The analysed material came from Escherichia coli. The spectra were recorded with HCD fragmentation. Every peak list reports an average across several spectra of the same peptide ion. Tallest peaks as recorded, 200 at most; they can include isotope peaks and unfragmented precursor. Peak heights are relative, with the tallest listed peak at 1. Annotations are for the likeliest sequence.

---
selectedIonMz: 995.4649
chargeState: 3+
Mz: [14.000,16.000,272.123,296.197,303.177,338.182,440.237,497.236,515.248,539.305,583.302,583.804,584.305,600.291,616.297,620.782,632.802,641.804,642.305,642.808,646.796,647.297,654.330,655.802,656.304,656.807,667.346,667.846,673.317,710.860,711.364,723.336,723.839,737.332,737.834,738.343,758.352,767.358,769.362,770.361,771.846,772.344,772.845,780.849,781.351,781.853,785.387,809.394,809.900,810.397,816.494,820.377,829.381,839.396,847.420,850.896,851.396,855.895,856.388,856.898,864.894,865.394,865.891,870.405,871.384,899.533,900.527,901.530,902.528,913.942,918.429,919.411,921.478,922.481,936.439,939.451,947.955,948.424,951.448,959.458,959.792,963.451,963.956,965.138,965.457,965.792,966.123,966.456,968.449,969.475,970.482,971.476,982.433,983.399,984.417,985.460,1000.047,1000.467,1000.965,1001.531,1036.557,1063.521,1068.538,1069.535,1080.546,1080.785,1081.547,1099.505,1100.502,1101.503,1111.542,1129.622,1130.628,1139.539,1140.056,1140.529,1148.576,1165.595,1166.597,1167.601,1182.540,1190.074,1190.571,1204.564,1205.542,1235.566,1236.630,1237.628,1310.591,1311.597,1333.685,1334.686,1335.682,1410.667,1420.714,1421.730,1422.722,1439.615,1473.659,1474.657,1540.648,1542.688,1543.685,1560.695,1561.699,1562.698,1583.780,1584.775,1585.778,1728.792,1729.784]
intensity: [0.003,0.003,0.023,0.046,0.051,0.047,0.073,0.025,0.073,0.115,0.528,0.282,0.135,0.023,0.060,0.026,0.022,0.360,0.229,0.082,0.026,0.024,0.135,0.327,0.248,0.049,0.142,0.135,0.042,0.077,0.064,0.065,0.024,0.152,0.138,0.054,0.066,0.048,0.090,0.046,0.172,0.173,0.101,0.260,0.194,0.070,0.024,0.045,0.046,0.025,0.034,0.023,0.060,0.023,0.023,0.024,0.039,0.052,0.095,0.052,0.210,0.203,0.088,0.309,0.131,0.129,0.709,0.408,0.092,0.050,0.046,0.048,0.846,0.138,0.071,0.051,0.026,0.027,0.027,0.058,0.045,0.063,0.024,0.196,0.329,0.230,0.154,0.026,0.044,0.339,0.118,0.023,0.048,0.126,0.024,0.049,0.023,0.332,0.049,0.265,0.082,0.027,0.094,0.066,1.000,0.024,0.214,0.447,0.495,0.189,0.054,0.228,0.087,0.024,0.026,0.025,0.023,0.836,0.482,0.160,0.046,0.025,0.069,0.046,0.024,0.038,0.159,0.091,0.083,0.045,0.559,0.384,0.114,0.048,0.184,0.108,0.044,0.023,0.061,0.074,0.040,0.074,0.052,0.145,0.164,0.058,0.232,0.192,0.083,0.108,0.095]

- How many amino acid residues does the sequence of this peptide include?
  Peptide length = 29 residues.

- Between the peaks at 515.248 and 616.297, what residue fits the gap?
  The gap is 101.049, which matches threonine (T), residue mass 101.048.

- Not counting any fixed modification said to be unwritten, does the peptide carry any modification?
  Yes. Modification entry: carbamylation on M13.

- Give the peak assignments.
  y2 +QR = 303.177; y3 +H = 440.237; y4 +V = 539.305; y5 +D = 654.330; y6 +D = 769.362; y7 +T = 870.405; y8 +V = 969.475; y9 +V = 1068.538; y10 +P = 1165.595; y10++ = 583.302; y11 +A = 1236.630; y12 +P = 1333.685; y12++ = 667.346; y13 +S = 1420.714; y13++ = 710.860; y14 +Y = 1583.780; y19++ = 1000.467; y24++ = 1235.566; b3 +VGD = 272.123; b5 +KD = 515.248; b6 +T = 616.297; b7 +G = 673.317; b10 +PNT = 985.460; b12 +GG = 1099.505; y10-NH3 = 1148.576; y16-H2O++ = 847.420; y18-NH3++ = 963.451; b5-H2O = 497.236; internal-PVV = 296.197; y10++ isotope = 583.804; y10++ 2nd isotope = 584.305; y12++ isotope = 667.846; y13++ isotope = 711.364; y6 isotope = 770.361; y18-NH3++ isotope = 963.956; y8 isotope = 970.482; y8 2nd isotope = 971.476; y19++ isotope = 1000.965; y9 isotope = 1069.535; b12 isotope = 1100.502; b12 2nd isotope = 1101.503; y10 isotope = 1166.597; y10 2nd isotope = 1167.601; y11 isotope = 1237.628; y12 isotope = 1334.686; y12 2nd isotope = 1335.682; y13 isotope = 1421.730; y13 2nd isotope = 1422.722; y14 isotope = 1584.775; y14 2nd isotope = 1585.778

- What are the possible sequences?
  1. VGDKDTGPNTGGM[Carbamyl]GAYSPAPVVTDDVHQR: near certain, 99%

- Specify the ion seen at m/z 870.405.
  The peak at m/z 870.405 is the ion y7, which here means the last 7 residues (TDDVHQR), charge 1+.